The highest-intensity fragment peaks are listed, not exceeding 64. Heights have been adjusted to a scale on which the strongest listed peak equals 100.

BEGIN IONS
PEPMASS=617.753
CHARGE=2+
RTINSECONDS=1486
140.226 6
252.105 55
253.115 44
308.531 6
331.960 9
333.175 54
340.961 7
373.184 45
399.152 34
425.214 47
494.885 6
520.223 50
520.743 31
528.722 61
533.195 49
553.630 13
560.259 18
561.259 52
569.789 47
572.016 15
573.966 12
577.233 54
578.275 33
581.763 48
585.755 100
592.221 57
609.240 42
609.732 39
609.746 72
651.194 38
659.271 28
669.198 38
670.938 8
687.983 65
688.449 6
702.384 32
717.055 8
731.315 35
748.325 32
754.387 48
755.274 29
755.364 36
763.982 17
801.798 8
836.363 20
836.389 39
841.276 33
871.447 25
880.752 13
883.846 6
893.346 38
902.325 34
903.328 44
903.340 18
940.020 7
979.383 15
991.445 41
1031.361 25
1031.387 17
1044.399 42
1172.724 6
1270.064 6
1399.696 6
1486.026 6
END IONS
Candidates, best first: {"NHM[+15.9949]Y[+79.9663]LFEGK": "probable, 90%"}
Formula: C52H76N13O18PS | Backbone bonds with an ion: 4 of 8 | From protein: Chromodomain-helicase-DNA-binding protein 1-like (CHD1L, Q86WJ1) | Residues: 570-578 | Measured neutral mass: 1233.491 Da
Peak annotations: b2 = 252.105, y3 = 333.175, b3 = 399.152, parent-64^2 = 585.755, parent-17^2 = 609.240, y6 = 836.363, b6 = 902.325, b7 = 1031.361

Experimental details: The sample material stems from Homo sapiens. Experimental condition: strain: HEK293T; material: cell lysate; extract: TiO2 phosphopeptide enrichment. The sample was digested using trypsin.